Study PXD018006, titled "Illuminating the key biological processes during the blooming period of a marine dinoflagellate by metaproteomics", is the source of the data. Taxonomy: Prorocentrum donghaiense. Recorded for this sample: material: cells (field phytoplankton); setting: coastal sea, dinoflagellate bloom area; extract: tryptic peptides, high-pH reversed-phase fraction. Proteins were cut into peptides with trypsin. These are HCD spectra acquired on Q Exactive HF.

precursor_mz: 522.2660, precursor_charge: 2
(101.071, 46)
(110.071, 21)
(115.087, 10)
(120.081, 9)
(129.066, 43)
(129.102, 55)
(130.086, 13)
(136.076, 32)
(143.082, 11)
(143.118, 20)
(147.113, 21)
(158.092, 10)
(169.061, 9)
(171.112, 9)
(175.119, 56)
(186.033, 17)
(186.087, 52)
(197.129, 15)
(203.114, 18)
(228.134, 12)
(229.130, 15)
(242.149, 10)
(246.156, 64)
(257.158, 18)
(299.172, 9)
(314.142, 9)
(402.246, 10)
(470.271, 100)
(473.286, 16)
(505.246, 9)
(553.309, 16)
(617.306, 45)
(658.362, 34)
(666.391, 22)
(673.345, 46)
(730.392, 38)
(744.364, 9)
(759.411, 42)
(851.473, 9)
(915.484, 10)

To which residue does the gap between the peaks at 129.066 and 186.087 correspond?
A gap of 57.021 fits glycine (G), residue mass 57.021.

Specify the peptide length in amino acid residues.
A total of 10 residues.

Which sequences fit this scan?
#1 GAGQIM[+15.9949]PPTR: 99%

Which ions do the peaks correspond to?
| m/z | ion |
|---|---|
| 470.271 | y4 |
| 175.119 | y1 |
| 186.087 | b3 |
| 101.071 | a2 |
| 617.306 | y5 |
| 129.066 | b2 |
| 730.392 | y6 |
| 666.391 | y6-CH4SO |
| 553.309 | y5-CH4SO |
| 242.149 | int. QI |
| 158.092 | a3 |
| 851.473 | y8-CH4SO |
| 299.172 | int. GQI |
| 314.142 | b4 |

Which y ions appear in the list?
y1, y4, y5 and y6.

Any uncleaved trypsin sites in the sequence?
Count: 0.

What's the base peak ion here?
Peak m/z 470.271 -> y4: the last 4 residues (PPTR), charge 1+.

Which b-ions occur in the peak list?
b2, b3 and b4.